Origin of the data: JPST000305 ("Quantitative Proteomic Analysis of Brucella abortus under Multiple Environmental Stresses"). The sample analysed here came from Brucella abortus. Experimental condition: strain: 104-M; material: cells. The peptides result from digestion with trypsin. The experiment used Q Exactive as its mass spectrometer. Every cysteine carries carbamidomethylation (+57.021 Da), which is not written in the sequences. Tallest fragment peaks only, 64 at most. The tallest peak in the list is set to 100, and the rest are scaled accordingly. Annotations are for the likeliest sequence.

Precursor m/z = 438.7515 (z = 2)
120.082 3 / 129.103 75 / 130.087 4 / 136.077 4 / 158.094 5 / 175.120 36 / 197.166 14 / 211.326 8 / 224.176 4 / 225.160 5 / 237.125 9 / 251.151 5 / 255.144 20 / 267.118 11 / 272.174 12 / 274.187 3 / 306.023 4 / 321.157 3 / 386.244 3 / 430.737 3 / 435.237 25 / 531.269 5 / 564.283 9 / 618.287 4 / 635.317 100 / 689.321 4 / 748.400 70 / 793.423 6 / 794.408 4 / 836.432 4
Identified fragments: 136.077 = immonium Y, 158.094 = y1-NH3, 175.120 = y1, 224.176 = b2-H2O, 225.160 = b2-NH3, 255.144 = y2-NH3, 272.174 = y2, 435.237 = y3, 564.283 = y4, 618.287 = y5-NH3, 635.317 = y5, 748.400 = y6
First choice: KLAEYPR
Estimated confidence: high
Could also be: n/a
Mods: none; Matched intensity: 64%; Backbone bonds with an ion: 6 of 6; Species: Brucella abortus; Measured neutral mass: 875.488 Da; Residues the ladder does not order: none